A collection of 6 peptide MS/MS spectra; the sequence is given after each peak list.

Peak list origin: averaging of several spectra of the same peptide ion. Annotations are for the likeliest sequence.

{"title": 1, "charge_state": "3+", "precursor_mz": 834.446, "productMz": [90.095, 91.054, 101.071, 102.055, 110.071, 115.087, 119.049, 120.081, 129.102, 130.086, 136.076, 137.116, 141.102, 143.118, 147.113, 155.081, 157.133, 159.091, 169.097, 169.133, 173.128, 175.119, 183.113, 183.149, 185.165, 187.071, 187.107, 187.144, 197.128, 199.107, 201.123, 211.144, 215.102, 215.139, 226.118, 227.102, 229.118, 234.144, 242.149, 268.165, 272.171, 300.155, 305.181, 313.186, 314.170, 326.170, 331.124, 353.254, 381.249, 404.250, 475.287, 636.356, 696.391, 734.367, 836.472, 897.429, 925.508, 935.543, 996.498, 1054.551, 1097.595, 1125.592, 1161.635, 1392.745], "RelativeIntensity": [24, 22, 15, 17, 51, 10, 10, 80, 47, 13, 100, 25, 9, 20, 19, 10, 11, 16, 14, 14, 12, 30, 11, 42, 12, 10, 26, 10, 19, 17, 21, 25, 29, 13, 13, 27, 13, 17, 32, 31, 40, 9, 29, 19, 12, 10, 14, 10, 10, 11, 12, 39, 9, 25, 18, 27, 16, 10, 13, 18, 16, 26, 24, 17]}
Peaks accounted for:
101.071,a2
102.055,Imm-E
129.102,y1-H2O
130.086,y1-NH3
136.076,Imm-Y
147.113,y1
234.144,y2
242.149,b3
268.165,internal PLG
305.181,y3
313.186,b4
331.124,internal GSDA
381.249,internal PLGI
404.250,y4
475.287,y5
734.367,y8
897.429,y9
925.508,b9
996.498,y10
1054.551,b10
1097.595,a11
1125.592,b11
1392.745,b14
Matches:
#1 GALALVERN(deam)EAPLGIVYGSDAVASK (prob. 0.99)
Protein match: Molybdate-binding protein ModA (modA, P37329)
Location: 178-202

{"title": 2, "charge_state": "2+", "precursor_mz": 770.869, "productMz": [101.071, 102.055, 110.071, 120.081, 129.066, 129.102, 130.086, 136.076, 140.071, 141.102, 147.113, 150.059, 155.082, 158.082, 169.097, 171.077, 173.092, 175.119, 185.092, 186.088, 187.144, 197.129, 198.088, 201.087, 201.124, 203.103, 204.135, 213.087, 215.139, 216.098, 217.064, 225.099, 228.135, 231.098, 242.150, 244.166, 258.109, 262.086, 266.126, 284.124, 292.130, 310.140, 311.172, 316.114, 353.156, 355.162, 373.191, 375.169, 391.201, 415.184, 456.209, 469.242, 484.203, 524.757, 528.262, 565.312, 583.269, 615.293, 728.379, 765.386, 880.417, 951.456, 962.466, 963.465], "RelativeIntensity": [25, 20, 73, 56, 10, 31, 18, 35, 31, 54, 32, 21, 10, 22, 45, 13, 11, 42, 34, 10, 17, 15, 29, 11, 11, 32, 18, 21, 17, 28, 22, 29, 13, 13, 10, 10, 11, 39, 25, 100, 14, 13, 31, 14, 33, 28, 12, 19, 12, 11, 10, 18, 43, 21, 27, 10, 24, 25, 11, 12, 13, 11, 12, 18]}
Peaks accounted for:
101.071,Imm-Q
102.055,a1
110.071,Imm-H
150.059,y1
203.103,a2
213.087,b2-H2O
231.098,b2
310.140,b3-H2O
373.191,y3-H2O
391.201,y3
528.262,y4
615.293,y5
728.379,y6
Matches:
#1 ETPADAEVISHQLM (prob. 0.90)
Protein match: Proline--tRNA ligase (proS, P16659)
Location: 13-26

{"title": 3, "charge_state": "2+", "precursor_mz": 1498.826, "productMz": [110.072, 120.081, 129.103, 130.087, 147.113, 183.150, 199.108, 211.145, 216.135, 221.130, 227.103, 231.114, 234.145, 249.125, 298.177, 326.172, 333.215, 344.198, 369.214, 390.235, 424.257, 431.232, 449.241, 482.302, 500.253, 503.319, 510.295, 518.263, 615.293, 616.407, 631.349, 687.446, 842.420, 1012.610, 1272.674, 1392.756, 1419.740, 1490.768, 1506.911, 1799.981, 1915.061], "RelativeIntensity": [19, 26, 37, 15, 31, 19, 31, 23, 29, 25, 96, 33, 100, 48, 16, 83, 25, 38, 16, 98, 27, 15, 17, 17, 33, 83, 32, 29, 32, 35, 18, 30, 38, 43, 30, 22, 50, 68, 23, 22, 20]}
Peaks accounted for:
110.072,Imm-H
120.081,Imm-F
129.103,y1-H2O
130.087,y1-NH3
147.113,y1
183.150,internal PI-CO
199.108,internal PE-CO
211.145,internal PI
216.135,y2-H2O
221.130,a2
227.103,internal PE
231.114,b2-H2O
234.145,y2
249.125,b2
326.172,internal PEV
333.215,y3
344.198,b3-H2O
390.235,y4
424.257,internal PIVN
431.232,b4-H2O
449.241,b4
503.319,y5
510.295,internal PEVAI
518.263,b5-H2O
616.407,y6
631.349,b6-H2O
687.446,y7
1012.610,y10
1272.674,b13
1419.740,b14
1490.768,b15
1506.911,y15
1799.981,b18
Matches:
#1 FTISSIGGLGTTHFAPIVNAPEVAILGVSK (prob. 0.90)
Protein match: Dihydrolipoyllysine-residue acetyltransferase component of pyruvate dehydrogenase complex (aceF, P06959)
Location: 548-577

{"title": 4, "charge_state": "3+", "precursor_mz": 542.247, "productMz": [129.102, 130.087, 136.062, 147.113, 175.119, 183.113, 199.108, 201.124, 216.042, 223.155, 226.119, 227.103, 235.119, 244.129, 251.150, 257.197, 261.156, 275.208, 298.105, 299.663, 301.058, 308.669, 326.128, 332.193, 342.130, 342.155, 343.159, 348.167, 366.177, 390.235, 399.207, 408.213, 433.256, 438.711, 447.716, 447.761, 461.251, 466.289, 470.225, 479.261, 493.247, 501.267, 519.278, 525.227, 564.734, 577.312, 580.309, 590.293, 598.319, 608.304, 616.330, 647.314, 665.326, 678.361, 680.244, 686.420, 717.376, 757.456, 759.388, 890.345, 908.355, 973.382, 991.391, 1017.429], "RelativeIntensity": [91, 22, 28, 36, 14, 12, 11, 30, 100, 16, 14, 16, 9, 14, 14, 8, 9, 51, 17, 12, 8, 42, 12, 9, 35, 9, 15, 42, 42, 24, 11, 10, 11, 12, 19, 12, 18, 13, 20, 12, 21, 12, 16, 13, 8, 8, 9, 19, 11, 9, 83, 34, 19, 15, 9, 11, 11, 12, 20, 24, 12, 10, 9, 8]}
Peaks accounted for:
129.102,y1-H2O
130.087,y1-NH3
147.113,y1
199.108,internal TP
201.124,a2
216.042,Imm-Y(ph)
223.155,internal HI-CO
227.103,internal PE
244.129,internal DK
251.150,internal HI
257.197,y2-H2O
275.208,y2
299.663,y5-H2O²⁺
301.058,internal GY(ph)
308.669,y5²⁺
342.130,internal PED
348.167,b3-H2O
366.177,b3
390.235,y3
461.251,b4-H2O
470.225,internal PEDK
479.261,b4
501.267,y4-H2O
519.278,y4
564.734,y9-H2O²⁺
580.309,a5
590.293,b5-H2O
598.319,y5-H2O
608.304,b5
616.330,y5
647.314,b6-H2O
665.326,b6
717.376,y6
890.345,b7-H2O
908.355,b7
991.391,b8-H2O
1017.429,y8
Matches:
#1 EVHIEGY(ph)TPEDKK (prob. 0.95)
Protein match: Probable Fe(2+)-trafficking protein (yggX, P0A8P3)
Location: 79-91

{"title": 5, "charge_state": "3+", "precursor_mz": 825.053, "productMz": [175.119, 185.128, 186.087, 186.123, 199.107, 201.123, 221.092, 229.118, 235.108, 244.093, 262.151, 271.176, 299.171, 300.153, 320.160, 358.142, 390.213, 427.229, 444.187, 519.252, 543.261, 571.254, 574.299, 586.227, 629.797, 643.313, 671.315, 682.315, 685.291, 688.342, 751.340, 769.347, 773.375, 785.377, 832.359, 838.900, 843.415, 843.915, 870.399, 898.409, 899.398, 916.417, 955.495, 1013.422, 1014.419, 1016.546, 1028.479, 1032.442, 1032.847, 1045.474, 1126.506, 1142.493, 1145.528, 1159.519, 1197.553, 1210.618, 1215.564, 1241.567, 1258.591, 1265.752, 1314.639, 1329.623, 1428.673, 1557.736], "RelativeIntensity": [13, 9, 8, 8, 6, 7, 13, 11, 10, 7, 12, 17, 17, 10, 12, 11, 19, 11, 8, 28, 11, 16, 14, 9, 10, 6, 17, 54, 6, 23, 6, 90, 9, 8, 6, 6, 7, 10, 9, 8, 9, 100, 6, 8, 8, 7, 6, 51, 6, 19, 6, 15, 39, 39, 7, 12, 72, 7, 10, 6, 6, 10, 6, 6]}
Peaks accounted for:
175.119,y1
185.128,internal AL
186.087,b3
201.123,internal LD-CO
229.118,internal LD
235.108,internal FS
244.093,internal EN
262.151,y2
271.176,a4
299.171,b4
300.153,internal ALD
358.142,internal PME
390.213,y3
427.229,b5
519.252,y4
571.254,internal PMENV
574.299,b6
671.315,b7-NH3
682.315,y5
688.342,b7
751.340,y6-H2O
769.347,y6
1013.422,y8-H2O
1014.419,y8-NH3
1045.474,b10
1126.506,y9-H2O
1142.493,b11-NH3
1159.519,b11
1197.553,y10-H2O
1215.564,y10
1241.567,b12-NH3
1258.591,b12
1314.639,y11
1329.623,b13
1428.673,y12
1557.736,b15
Matches:
#1 GAGLQFNPMENVALDFSYEQSR (prob. 0.99)
Protein match: Outer membrane protein X (ompX, P0A917)
Location: 133-154

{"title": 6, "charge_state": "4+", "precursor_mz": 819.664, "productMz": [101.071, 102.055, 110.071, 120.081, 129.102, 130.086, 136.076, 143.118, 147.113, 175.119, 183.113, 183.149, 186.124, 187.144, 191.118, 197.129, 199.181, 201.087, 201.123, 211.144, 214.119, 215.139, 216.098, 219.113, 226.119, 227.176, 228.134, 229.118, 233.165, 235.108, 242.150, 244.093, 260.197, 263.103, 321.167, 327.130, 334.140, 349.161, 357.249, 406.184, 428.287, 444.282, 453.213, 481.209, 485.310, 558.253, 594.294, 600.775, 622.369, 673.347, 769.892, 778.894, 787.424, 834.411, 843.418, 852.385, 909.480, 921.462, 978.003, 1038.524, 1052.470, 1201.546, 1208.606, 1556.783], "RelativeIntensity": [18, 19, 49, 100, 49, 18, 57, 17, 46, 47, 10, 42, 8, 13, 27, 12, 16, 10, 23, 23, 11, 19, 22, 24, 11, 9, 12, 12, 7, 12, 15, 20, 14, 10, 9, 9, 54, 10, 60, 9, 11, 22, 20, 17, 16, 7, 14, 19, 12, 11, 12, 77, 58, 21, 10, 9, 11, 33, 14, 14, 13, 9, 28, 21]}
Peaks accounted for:
102.055,Imm-E
110.071,Imm-H
120.081,Imm-F
129.102,y1-H2O
130.086,y1-NH3
147.113,y1
183.149,internal PL-CO
186.124,internal NV-CO
191.118,a2
199.181,internal LI-CO
201.123,internal VE-CO
211.144,internal PL
214.119,internal NV
216.098,internal TN
219.113,b2
226.119,internal GAP
227.176,internal LI
228.134,internal IN
229.118,internal VE
235.108,internal DF-CO
244.093,internal NE
260.197,y2
263.103,internal DF
334.140,b3
349.161,internal PGGH
357.249,y3
406.184,internal PGGHG
428.287,y4
453.213,a4
481.209,b4
485.310,y5
594.294,b5
622.369,y6
673.347,y13²⁺
769.892,y16-H2O²⁺
778.894,y16²⁺
834.411,y17-H2O²⁺
843.418,y17²⁺
909.480,y9
921.462,y19²⁺
978.003,y20²⁺
1038.524,y10
1052.470,b9
1556.783,y16
Matches:
#1 FADFINETNVGLIGVEPGGHGIETGEHGAPLK (prob. 0.99)
Protein match: Tryptophan synthase beta chain (trpB, P0A879)
Location: 241-272

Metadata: The material is from Escherichia coli. Precursors were fragmented using HCD.